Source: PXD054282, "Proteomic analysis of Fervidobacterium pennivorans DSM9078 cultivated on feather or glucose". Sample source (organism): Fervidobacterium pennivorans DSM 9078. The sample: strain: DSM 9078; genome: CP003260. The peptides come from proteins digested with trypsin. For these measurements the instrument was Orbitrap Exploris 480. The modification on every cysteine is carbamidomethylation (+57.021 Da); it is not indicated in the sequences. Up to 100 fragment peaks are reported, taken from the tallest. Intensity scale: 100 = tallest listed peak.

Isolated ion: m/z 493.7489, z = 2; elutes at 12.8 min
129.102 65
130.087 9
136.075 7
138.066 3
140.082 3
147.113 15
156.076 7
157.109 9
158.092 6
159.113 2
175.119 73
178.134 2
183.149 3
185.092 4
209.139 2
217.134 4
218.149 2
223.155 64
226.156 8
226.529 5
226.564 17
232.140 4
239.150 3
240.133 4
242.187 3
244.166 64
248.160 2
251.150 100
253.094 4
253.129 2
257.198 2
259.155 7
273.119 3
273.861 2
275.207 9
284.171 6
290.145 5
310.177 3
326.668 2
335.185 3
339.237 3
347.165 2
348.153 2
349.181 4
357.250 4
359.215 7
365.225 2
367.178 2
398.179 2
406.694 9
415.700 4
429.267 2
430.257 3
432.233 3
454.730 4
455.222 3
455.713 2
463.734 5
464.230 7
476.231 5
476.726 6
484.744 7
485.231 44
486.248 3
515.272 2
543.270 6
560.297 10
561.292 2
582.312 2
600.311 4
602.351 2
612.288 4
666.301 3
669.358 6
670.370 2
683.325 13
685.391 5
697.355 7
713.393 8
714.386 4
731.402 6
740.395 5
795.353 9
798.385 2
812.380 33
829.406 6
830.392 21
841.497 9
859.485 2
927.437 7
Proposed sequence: RFAGQHDR, 0.99
Modified residues: none
Molecular formula: C41H63N17O12
Calculated monoisotopic mass: 985.4842 Da
Precursor error: -1.0 ppm
Explained intensity: 33%
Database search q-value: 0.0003
Taxon: Fervidobacterium pennivorans
Neutral mass: 985.483 Da
Order not fixed by the main ion series: none
What each peak is: y1-H2O 157.11, y1-NH3 158.09, y1 175.12, y2-NH3 273.12, y2 290.15, b6 2+ 349.18, b7-NH3 2+ 398.18, b7 2+ 406.69, y7 2+ 415.70, b4 432.23, p-H2O 2+ 484.74, p-NH3 2+ 485.23, b5-NH3 543.27, b5 560.30, y5 612.29, y6-NH3 666.30, a6 669.36, y6 683.33, b6 697.36, b7-NH3 795.35, b7 812.38, y7 830.39